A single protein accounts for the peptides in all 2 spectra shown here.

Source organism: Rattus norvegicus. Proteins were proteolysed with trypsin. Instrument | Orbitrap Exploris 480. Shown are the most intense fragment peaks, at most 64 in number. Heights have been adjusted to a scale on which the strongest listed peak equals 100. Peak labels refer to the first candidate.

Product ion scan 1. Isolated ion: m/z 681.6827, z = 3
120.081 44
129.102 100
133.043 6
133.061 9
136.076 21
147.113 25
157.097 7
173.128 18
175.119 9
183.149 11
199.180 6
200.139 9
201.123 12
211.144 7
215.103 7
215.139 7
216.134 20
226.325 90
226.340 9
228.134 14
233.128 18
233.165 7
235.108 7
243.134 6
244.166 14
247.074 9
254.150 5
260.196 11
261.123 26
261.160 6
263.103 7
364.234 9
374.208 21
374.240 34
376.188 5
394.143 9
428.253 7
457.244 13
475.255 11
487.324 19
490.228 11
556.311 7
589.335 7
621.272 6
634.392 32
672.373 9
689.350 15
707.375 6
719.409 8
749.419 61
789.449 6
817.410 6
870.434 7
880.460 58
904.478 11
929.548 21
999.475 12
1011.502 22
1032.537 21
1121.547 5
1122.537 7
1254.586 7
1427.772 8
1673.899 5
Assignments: 120.081 Imm-F; 129.102 y1-H2O; 136.076 Imm-Y; 147.113 y1; 157.097 b3(2+); 173.128 int(TV-CO); 200.139 int(IN-CO); 201.123 int(TV); 215.103 int(VD); 215.139 int(LT); 216.134 b2; 228.134 int(IN); 233.128 int(PY-CO); 233.165 int(FI-CO); 235.108 int(DF-CO); 244.166 y4(2+); 247.074 int(MD); 260.196 y2; 261.123 int(PY); 261.160 int(FI); 263.103 int(DF); 374.208 int(PYL); 374.240 y3; 376.188 int(DFI); 394.143 int(MDF); 475.255 int(PYLT); 487.324 y4; 490.228 int(DFIN); 589.335 b5; 634.392 y5; 672.373 b6-H2O; 689.350 int(PYLTVD); 749.419 y6; 789.449 b7; 880.460 y7; 904.478 b8; 1011.502 y8; 1032.537 b9; 1121.547 y9-H2O; 1122.537 y9-NH3; 1254.586 y10
Peptide call: SKPYLTVDQMMDFINLK [99%]

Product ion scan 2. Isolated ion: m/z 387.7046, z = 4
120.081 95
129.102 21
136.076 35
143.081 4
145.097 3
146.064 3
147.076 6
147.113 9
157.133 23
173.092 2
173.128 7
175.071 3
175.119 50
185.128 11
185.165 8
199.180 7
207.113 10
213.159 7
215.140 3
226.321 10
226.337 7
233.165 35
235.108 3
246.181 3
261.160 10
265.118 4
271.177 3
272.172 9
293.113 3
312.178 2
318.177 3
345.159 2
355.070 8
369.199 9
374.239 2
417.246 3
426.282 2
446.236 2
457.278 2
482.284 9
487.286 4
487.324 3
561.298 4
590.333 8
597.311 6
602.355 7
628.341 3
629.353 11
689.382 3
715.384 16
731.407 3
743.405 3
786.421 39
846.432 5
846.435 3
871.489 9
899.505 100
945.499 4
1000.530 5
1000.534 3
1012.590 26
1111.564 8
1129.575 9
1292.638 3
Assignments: 120.081 Imm-F; 136.076 Imm-Y; 157.133 a2; 175.119 y1; 185.128 b2; 312.178 y2; 369.199 y3; 482.284 y4; 629.353 y5; 871.489 y8; 1000.534 y9; 1111.564 y10-H2O; 1129.575 y10; 1292.638 y11
Peptide call: IAAYEEGGKFIGHR [99%]
Probable co-eluting peptide: LTVDGLEKER, charge 3, m/z 387.22; its peaks: 215.140 b2; 561.298 y4; 731.407 y6; 846.432 y7; 945.499 y8

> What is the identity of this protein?
1-phosphatidylinositol 4,5-bisphosphate phosphodiesterase beta-1 (Plcb1, P10687).

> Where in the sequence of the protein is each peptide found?
SKPYLTVDQMMDFINLK (236-252), IAAYEEGGKFIGHR (747-760).

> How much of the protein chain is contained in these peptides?
Coverage: 31 of 1216 residues, 3%.